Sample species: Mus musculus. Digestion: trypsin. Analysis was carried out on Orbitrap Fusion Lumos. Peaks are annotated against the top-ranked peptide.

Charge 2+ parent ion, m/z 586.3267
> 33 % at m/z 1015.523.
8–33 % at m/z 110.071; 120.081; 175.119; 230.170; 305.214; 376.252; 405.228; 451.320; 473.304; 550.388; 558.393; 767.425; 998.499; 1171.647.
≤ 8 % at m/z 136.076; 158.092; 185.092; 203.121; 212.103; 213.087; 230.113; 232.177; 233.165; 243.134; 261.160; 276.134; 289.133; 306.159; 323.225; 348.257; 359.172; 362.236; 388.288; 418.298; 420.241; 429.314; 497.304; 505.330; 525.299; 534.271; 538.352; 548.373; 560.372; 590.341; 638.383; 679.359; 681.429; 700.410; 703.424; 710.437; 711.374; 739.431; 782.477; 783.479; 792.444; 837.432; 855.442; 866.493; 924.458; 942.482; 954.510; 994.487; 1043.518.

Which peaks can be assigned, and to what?
1171.647 parent
175.119 y1
767.425 b4
305.214 cleaved tag
405.228 y3
525.299 b2
638.383 b3
136.076 immonium Y
289.133 y2-NH3
866.493 b5
158.092 y1-NH3
362.236 b1
306.159 y2
739.431 a4
497.304 a2
534.271 y4

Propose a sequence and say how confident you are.
  [+304.2071]-GYIEVMR (very strong)

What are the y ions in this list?
y1, y2, y3 and y4.

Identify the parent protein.
Protein phosphatase 1 regulatory subunit 12C (Ppp1r12c, Q3UMT1), residues 242 to 248.